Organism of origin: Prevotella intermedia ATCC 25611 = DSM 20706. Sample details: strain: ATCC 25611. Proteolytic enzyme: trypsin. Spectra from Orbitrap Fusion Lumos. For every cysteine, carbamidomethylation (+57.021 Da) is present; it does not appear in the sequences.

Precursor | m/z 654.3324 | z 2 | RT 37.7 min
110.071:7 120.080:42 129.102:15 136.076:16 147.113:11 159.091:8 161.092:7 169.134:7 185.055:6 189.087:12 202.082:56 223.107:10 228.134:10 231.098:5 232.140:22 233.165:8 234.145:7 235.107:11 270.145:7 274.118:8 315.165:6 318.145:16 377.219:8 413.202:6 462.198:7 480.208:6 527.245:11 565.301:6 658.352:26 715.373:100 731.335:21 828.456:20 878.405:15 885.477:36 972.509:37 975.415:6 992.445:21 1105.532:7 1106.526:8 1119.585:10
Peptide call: no reliable match
Neutral mass: 1306.650 Da